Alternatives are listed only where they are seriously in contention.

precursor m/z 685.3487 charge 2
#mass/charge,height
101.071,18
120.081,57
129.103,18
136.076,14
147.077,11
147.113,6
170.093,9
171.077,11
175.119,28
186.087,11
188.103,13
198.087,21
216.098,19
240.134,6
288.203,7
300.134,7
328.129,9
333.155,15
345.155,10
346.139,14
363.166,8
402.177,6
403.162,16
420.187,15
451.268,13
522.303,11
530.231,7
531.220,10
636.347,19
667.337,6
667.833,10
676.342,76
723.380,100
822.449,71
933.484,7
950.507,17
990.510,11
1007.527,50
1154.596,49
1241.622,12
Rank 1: QSFGQVSNAYIR
Confidence: near certain
Modified residues: none; Molecular formula: C60H92N18O19; Calculated monoisotopic mass: 1368.6786 Da; Precursor mass error: +3.1 ppm; Intensity explained: 89%; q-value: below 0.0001; Precursor neutral mass: 1368.683 Da; Order not shown by the fragments: none
Identified fragments: y6 723.380 | precursor-H2O++ 676.342 | y7 822.449 | imm F 120.081 | y9 1007.527 | y10 1154.596 | y1 175.119 | b2-H2O 198.087 | y5 636.347 | b2 216.098 | a1 101.071 | y8 950.507 | b4-NH3 403.162 | b4 420.187 | FGQ internal 333.155 | b3-NH3 346.139 | imm Y 136.076 | a2 188.103 | y3 451.268 | y11 1241.622 | GQ internal 186.087 | y9-NH3 990.510 | y4 522.303 | b5-NH3 531.220 | b3-H2O 345.155 | b3 363.166 | y8-NH3 933.484 | b5-H2O 530.231 | y2 288.203 | b4-H2O 402.177

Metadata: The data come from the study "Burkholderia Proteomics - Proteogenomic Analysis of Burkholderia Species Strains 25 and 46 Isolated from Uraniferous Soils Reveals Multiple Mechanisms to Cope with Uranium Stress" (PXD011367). The analysed material came from Burkholderia sp. H5.7(2011). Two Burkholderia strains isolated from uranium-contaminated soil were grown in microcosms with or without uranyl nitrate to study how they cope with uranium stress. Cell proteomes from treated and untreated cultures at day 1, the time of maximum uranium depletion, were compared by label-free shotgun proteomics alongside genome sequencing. Sample details: strain: SRS-46; genome: SAMN08567954; material: cells; treatment: uranyl nitrate; dose: 1000 µM uranium; time: 1 day; medium: 4 M medium with 0.04% yeast extract. Enzyme: trypsin. The measurements were made on Q Exactive.